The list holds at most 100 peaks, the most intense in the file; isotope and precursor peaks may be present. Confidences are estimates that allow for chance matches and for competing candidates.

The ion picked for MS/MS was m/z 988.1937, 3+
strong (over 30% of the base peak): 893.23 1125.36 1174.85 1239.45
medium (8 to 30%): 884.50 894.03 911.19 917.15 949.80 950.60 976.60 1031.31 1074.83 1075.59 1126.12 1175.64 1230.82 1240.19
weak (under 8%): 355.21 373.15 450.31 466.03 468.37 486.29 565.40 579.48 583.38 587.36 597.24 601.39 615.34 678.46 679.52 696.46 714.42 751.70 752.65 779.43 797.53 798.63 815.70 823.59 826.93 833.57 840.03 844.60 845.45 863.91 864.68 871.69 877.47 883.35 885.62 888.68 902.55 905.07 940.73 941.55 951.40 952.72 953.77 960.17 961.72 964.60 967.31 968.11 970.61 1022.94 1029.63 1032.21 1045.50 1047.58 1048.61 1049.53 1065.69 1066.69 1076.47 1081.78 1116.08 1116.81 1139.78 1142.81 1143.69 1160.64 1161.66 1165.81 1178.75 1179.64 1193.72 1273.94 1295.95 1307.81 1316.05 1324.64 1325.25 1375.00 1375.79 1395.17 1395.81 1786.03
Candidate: LTTGIEVTSYIPGEGHNLQEHSIVLVR - near certain, 99%
Modifications: none | Molecular formula: C131H212N36O42 | Mass error: +1.1 ppm | Intensity explained: 67% | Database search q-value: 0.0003 | Order taken from the database: L1-T2, I5-E6, G13-E14, G15-R27
Labelled peaks: {"751.70": "y13(2+)", "844.60": "y15(2+)", "893.23": "y16(2+)", "949.80": "y17(2+)", "1031.31": "y18(2+)", "1074.83": "y19(2+)", "1125.36": "y20(2+)", "1174.85": "y21(2+)", "1295.95": "y23(2+)", "1324.64": "y24(2+)", "883.35": "y24(3+)", "1375.00": "y25(2+)", "917.15": "y25(3+)", "714.42": "b7", "902.55": "b9", "1178.75": "b11", "696.46": "b7-H2O", "797.53": "b8-H2O", "1047.58": "b10-H2O", "1160.64": "b11-H2O", "911.19": "y25-H2O(3+) or y25-NH3(3+)", "1239.45": "y22(2+) or b23(2+)", "798.63": "b8-H2O+i", "1048.61": "b10-H2O+i", "1161.66": "b11-H2O+i", "1179.64": "b11+i"}

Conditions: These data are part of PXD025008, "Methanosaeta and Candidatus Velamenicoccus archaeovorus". Sample conditions: run type: fraction series; organism: Methanosaeta and Candidatus Velamenicoccus archaeovorus (enrichment culture); material: cells; medium: methanogenic medium with limonene as carbon source; extract: 10 000 S pellet (10kS cells); fraction: gel slice 10. The peptides come from proteins digested with trypsin. Fragmentation by CID; spectra measured on LTQ Orbitrap Velos. Low-resolution MS/MS; allow 0.5 m/z on fragment masses.